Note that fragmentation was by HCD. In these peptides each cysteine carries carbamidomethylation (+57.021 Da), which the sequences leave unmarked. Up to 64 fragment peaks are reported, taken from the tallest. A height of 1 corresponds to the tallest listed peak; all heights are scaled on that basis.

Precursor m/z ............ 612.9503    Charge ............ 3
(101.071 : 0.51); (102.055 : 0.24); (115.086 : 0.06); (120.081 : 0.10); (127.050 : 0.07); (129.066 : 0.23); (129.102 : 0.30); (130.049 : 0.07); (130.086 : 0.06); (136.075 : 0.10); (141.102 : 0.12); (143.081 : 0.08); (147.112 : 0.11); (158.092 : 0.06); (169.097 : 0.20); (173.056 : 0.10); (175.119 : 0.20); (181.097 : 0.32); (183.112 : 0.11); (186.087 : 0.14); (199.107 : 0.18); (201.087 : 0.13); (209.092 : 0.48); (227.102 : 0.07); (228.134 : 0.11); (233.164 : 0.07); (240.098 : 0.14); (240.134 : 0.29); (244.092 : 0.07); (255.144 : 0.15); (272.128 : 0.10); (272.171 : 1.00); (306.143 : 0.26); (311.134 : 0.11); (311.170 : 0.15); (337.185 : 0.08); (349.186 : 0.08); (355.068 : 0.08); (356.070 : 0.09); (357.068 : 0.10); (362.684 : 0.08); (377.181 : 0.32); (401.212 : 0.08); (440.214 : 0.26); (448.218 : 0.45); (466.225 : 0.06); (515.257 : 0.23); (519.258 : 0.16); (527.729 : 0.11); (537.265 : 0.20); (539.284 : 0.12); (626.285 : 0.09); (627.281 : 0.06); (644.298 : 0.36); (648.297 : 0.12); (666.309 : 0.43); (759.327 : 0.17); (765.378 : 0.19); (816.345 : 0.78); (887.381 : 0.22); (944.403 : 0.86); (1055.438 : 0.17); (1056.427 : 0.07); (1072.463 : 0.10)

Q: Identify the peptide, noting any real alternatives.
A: EPPAAAEVQGAGN(+0.98)ENEPR (confidence 99%)

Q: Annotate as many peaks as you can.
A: {"101.071": "imm(Q)", "102.055": "a1", "115.086": "int. AA-CO", "129.066": "int. GA", "141.102": "int. PA-CO", "143.081": "int. AA", "158.092": "y1-NH3", "169.097": "int. PA", "173.056": "int. GN(+0.98)", "175.119": "y1", "186.087": "int. QG", "199.107": "a2", "201.087": "int. AE", "209.092": "b2-H2O", "227.102": "b2", "228.134": "int. VQ", "240.134": "int. PAA", "244.092": "int. EN", "255.144": "y2-NH3", "272.171": "y2", "306.143": "b3-H2O", "311.170": "int. PAAA", "337.185": "int. PPAA", "377.181": "b4-H2O", "401.212": "y3", "440.214": "int. PAAAE", "448.218": "b5-H2O", "466.225": "b5", "515.257": "y4", "519.258": "b6-H2O", "527.729": "y10-H2O^2", "537.265": "b6", "539.284": "int. PAAAEV", "626.285": "y5-H2O", "644.298": "y5", "648.297": "b7-H2O", "666.309": "b7", "759.327": "y6", "765.378": "b8", "816.345": "y7", "887.381": "y8", "944.403": "y9", "1055.438": "y10-NH3", "1072.463": "y10"}